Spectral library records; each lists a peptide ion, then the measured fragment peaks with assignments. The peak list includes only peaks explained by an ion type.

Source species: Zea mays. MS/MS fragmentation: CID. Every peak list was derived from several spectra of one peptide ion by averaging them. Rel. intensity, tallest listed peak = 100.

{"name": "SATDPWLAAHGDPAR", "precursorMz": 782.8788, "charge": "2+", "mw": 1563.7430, "Mz": [260.12, 343.20, 357.13, 397.22, 458.23, 472.20, 515.25, 539.29, 595.80, 630.29, 652.31, 658.28, 676.34, 703.83, 704.34, 723.34, 739.35, 743.36, 753.34, 771.36, 773.86, 774.36, 794.38, 824.38, 842.39, 885.43, 907.46, 913.42, 1050.49, 1093.54, 1190.59, 1222.53, 1305.61], "relInt": [3, 45, 7, 11, 6, 9, 28, 5, 100, 10, 45, 16, 2, 16, 17, 55, 6, 5, 8, 21, 13, 19, 77, 7, 8, 6, 45, 10, 11, 12, 31, 16, 7], "annotation": ["b3", "y3", "b4-H2O", "int. PWL", "y4", "b5", "y5", "int. PWLAA", "y11++", "a6", "y6", "b6", "int. PWLAAH", "y13++", "y13++ 13C", "y7", "y14++", "a7", "b7-H2O", "b7", "precursor-H2O++", "precursor-NH3++", "y8", "b8-H2O", "b8", "a9", "y9", "b9", "b10", "y10", "y11", "b12", "y12"]}
Match confidence: very strong

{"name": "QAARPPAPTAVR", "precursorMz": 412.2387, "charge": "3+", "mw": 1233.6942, "Mz": [262.64, 299.17, 311.17, 328.19, 345.22, 356.21, 369.20, 404.72, 409.22, 410.21, 427.24, 446.27, 482.78, 507.26, 518.30, 525.30, 526.29, 543.32, 553.82, 614.35, 674.37, 675.35, 676.35, 692.37, 694.39, 711.40, 791.43, 808.45, 943.50], "relInt": [4, 7, 4, 7, 6, 4, 5, 4, 6, 100, 5, 44, 4, 13, 13, 10, 10, 85, 19, 27, 6, 28, 11, 6, 4, 16, 8, 45, 6], "annotation": ["b5++", "y6-NH3++", "b6++", "y3-NH3", "y3", "y7++", "int. PTAV", "y8++", "b4-H2O", "b4-NH3", "b4", "y4", "y9++", "b5-NH3", "y10++", "y5-H2O", "y5-NH3", "y5", "y11++", "y6", "b7-H2O", "b7-NH3", "b7-NH3 13C", "b7", "y7-NH3", "y7", "y8-NH3", "y8", "b10-H2O"]}
Match confidence: very strong